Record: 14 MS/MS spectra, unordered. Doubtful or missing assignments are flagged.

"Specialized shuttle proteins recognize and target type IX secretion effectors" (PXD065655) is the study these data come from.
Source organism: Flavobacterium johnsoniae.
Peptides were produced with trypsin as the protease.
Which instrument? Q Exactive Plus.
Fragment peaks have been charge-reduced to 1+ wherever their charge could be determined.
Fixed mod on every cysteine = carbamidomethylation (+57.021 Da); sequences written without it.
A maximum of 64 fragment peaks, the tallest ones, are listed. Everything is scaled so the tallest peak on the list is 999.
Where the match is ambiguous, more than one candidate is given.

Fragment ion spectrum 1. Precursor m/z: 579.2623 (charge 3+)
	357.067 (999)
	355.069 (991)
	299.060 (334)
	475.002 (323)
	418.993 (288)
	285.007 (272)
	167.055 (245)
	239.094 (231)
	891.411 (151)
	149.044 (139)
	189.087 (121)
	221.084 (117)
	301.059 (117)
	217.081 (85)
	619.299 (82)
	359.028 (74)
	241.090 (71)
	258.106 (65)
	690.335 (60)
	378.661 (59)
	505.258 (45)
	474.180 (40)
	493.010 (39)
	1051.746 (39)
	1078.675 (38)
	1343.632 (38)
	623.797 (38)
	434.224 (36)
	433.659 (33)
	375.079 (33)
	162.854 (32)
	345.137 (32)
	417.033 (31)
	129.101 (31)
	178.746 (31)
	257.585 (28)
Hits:
#1 SEQEVNSASNANAGTEK (prob. 0.90)
Labelled peaks: 129.101 -> y_1-18, 189.087 -> a_2, 217.081 -> b_2, 345.137 -> b_3, 434.224 -> y_4, 474.180 -> b_4, 505.258 -> y_5, 619.299 -> y_6, 690.335 -> y_7, 891.411 -> y_9

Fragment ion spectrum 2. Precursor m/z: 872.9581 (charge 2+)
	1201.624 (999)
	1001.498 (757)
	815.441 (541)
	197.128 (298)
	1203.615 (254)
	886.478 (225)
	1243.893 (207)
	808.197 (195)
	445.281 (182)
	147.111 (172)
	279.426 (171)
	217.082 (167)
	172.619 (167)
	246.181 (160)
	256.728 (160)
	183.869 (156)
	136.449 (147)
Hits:
#1 LTSELSLDANQQAQVK (prob. 0.90)
Labelled peaks: 147.111 -> y_1, 197.128 -> b_2-18, 217.082 -> internal SE, 246.181 -> y_2, 445.281 -> y_4, 815.441 -> y_7, 886.478 -> y_8, 1001.498 -> y_9, 1201.624 -> y_11

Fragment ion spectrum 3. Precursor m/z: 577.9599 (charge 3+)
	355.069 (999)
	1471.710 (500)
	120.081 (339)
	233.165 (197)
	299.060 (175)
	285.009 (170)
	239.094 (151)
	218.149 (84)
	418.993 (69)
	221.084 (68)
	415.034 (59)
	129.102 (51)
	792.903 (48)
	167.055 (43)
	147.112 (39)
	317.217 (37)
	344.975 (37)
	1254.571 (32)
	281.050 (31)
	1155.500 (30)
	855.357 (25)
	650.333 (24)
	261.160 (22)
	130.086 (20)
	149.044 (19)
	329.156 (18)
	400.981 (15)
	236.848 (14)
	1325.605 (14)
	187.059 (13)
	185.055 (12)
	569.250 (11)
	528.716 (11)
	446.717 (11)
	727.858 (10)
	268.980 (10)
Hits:
#1 FLGDRPANEDNSVVAK (prob. 0.90)
Labelled peaks: 120.081 -> immonium F, 129.102 -> y_1-18, 130.086 -> y_1-17, 147.112 -> y_1, 218.149 -> y_2, 233.165 -> a_2, 261.160 -> b_2, 317.217 -> y_3, 329.156 -> internal GDR, 650.333 -> y_12(2+), 792.903 -> y_15(2+), 1471.710 -> y_14

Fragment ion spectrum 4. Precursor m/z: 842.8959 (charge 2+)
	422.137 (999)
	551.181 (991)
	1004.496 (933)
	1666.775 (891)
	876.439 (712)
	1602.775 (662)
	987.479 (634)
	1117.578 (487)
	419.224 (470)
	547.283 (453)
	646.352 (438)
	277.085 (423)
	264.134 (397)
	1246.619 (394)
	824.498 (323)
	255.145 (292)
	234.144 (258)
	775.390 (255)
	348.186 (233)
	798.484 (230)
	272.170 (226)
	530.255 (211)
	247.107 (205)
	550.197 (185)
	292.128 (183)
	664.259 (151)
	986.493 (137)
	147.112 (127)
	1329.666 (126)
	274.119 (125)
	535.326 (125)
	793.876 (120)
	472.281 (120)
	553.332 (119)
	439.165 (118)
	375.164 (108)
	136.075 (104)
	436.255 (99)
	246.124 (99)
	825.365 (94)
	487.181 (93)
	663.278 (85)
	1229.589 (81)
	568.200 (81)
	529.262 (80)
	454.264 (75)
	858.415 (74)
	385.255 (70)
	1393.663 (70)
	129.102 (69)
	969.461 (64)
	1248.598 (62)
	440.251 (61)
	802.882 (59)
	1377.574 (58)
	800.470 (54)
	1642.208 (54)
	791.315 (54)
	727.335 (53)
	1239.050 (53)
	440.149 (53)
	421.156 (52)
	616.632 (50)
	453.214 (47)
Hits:
#1 QYM(+15.99)EIQTEVQANSK (prob. 0.99)
Labelled peaks: 129.102 -> y_1-18, 136.075 -> immonium Y, 147.112 -> y_1, 234.144 -> y_2, 264.134 -> a_2, 274.119 -> b_2-18, 277.085 -> internal M(+15.99)E, 292.128 -> b_2, 348.186 -> y_3, 375.164 -> b_3-64, 419.224 -> y_4, 421.156 -> b_3-18, 422.137 -> b_3-17, 439.165 -> b_3, 440.149 -> internal YM(+15.99)E, 530.255 -> y_5-17, 547.283 -> y_5, 550.197 -> b_4-18, 551.181 -> b_4-17, 568.200 -> b_4, 646.352 -> y_6, 663.278 -> b_5-18, 664.259 -> b_5-17, 775.390 -> y_7, 876.439 -> y_8, 986.493 -> y_9-18, 987.479 -> y_9-17, 1004.496 -> y_9, 1117.578 -> y_10, 1229.589 -> y_11-17, 1246.619 -> y_11, 1329.666 -> y_12-64, 1393.663 -> y_12

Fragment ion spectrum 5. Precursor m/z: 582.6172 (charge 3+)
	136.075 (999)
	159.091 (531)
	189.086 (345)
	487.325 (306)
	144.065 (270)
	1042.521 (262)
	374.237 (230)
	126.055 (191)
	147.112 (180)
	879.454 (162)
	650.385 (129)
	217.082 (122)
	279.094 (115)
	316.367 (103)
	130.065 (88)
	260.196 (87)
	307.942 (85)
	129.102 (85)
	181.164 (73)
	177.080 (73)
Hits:
#1 DTWSTLYDNYINLK (prob. 0.99)
Labelled peaks: 129.102 -> y_1-18, 136.075 -> immonium Y, 147.112 -> y_1, 159.091 -> immonium W, 189.086 -> a_2, 217.082 -> b_2, 260.196 -> y_2, 279.094 -> internal YD, 374.237 -> y_3, 487.325 -> y_4, 650.385 -> y_5, 879.454 -> y_7, 1042.521 -> y_8

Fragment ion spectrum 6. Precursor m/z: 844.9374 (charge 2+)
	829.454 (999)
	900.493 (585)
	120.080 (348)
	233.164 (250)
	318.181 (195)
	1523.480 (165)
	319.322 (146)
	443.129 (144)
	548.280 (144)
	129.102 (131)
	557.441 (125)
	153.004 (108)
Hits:
#1 GIFLNDEAPALSGWAK (prob. 0.80)
#2 GIFINDEAPALSGWAK (prob. 0.05)
The sequence fits with Ile and with Leu.
Labelled peaks under the best match: 120.080 -> immonium F, 129.102 -> y_1-18, 318.181 -> b_3, 548.280 -> y_5, 829.454 -> y_8, 900.493 -> y_9

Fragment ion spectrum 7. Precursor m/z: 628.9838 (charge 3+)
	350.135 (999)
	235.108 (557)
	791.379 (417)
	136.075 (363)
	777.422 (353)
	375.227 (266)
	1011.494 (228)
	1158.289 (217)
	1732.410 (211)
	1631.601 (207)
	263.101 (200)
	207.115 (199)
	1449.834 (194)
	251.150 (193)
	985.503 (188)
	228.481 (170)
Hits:
#1 IHIIDQGLGM(+15.99)TADEVEK (prob. 0.90)
Labelled peaks: 251.150 -> b_2, 375.227 -> y_3, 777.422 -> b_7, 791.379 -> y_7

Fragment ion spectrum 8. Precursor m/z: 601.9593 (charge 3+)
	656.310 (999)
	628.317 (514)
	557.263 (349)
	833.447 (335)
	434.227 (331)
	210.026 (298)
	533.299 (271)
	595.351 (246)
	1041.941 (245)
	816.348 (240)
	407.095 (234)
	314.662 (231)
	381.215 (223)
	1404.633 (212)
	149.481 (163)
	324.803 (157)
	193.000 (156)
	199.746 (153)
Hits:
#1 GNRDNVPAM(+15.99)SGGVVTDAK (prob. 0.60)
#2 other (prob. 0.40)
Labelled peaks: 434.227 -> y_4, 533.299 -> y_5, 628.317 -> a_6, 656.310 -> b_6, 833.447 -> y_9

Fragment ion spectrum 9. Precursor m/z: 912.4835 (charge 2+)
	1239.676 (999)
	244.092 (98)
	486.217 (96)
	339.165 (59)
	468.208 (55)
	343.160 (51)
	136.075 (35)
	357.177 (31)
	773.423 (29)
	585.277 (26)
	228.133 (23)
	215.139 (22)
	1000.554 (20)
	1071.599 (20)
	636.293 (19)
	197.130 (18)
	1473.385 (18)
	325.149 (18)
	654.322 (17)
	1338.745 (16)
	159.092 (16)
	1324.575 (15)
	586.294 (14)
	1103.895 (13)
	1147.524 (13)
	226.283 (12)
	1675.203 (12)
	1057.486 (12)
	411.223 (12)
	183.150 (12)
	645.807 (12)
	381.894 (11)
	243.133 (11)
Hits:
#1 ELNEVPAANITQALQGR (prob. 0.90)
Labelled peaks: 197.130 -> internal VP, 215.139 -> a_2, 228.133 -> internal LN, 243.133 -> b_2, 244.092 -> internal NE, 325.149 -> internal NEV-18, 339.165 -> b_3-18, 343.160 -> internal NEV, 357.177 -> b_3, 468.208 -> b_4-18, 486.217 -> b_4, 773.423 -> y_7, 1000.554 -> y_9, 1071.599 -> y_10, 1239.676 -> y_12, 1338.745 -> y_13

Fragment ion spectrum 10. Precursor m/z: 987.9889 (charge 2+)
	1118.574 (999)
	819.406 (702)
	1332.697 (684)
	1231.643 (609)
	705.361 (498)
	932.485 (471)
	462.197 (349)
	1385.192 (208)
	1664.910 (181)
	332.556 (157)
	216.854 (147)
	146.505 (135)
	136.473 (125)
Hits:
#1 SYQTYTLWLNPYQAAR (prob. 0.90)
Labelled peaks: 462.197 -> b_4-18, 705.361 -> y_6, 819.406 -> y_7, 932.485 -> y_8, 1118.574 -> y_9, 1231.643 -> y_10, 1332.697 -> y_11

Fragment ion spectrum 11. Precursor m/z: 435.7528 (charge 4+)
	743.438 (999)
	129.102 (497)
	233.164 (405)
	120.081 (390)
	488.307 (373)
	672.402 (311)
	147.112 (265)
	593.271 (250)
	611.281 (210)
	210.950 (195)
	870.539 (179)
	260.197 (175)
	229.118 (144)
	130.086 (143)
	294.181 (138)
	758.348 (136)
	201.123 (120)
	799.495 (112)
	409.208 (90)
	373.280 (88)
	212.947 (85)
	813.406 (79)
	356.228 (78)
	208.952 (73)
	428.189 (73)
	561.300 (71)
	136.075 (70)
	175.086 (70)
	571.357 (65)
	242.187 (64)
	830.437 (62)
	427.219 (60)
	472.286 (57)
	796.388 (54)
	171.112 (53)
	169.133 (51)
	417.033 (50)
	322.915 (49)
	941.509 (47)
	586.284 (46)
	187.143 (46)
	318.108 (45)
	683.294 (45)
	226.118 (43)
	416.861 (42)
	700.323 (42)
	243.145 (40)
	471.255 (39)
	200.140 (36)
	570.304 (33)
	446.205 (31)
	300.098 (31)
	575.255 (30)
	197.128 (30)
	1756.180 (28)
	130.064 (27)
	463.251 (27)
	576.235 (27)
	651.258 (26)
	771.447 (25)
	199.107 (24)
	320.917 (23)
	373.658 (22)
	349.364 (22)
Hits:
#1 KNIDDNLKPTIDLLK (prob. 0.99)
Labelled peaks: 129.102 -> y_1-18, 130.086 -> y_1-17, 147.112 -> y_1, 187.143 -> y_3(2+), 226.118 -> b_2-17, 242.187 -> y_2-18, 243.145 -> b_2, 260.197 -> y_2, 356.228 -> b_3, 373.280 -> y_3, 427.219 -> internal PTID, 471.255 -> b_4, 488.307 -> y_4, 561.300 -> b_10-18(2+), 570.304 -> b_10(2+), 586.284 -> b_5, 683.294 -> b_6-17, 700.323 -> b_6, 796.388 -> b_7-17, 799.495 -> y_7, 813.406 -> b_7, 941.509 -> b_8

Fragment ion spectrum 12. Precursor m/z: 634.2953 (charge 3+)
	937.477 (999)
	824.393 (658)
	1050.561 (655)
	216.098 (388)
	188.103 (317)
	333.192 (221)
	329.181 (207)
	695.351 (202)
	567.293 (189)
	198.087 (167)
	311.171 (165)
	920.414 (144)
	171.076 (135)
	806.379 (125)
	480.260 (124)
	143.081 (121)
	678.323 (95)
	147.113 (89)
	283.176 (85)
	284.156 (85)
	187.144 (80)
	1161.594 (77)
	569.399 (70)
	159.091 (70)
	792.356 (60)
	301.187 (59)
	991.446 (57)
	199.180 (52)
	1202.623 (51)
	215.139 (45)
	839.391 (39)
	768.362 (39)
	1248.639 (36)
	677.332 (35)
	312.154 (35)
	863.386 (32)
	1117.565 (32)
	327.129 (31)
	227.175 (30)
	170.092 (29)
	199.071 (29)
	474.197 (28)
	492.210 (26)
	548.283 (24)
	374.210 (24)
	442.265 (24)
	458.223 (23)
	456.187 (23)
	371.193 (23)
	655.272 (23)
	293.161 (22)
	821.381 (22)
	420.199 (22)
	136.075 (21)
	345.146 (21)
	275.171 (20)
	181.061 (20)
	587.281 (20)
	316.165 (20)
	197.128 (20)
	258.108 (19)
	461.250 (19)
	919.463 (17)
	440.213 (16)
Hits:
#1 FQTDYLAAAGADESWGAK (prob. 0.90)
Labelled peaks: 136.075 -> immonium Y, 147.113 -> y_1, 159.091 -> immonium W, 275.171 -> y_3, 461.250 -> y_4, 474.197 -> b_4-18, 492.210 -> b_4, 548.283 -> y_5, 655.272 -> b_5, 677.332 -> y_6, 768.362 -> b_6, 792.356 -> y_7, 821.381 -> b_7-18, 839.391 -> b_7, 863.386 -> y_8, 920.414 -> y_9, 991.446 -> y_10

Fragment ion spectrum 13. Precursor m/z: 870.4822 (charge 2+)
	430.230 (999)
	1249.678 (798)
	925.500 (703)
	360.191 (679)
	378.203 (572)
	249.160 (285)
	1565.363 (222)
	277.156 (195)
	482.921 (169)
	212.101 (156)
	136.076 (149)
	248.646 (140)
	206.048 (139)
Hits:
#1 LYTLPNLPADIVPEGK (prob. 0.90)
Labelled peaks: 136.076 -> immonium Y, 212.101 -> internal PN, 249.160 -> a_2, 277.156 -> b_2, 360.191 -> b_3-18, 378.203 -> b_3, 430.230 -> y_4, 925.500 -> y_9, 1249.678 -> y_12

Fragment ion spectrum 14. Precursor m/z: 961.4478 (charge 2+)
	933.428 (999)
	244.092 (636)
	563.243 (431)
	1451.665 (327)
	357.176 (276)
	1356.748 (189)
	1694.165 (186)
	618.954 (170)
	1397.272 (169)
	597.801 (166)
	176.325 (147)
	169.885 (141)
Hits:
#1 NELNYQNIEIQSEDGR (prob. 0.90)
Labelled peaks: 244.092 -> b_2, 357.176 -> b_3, 563.243 -> y_5, 933.428 -> y_8, 1451.665 -> y_12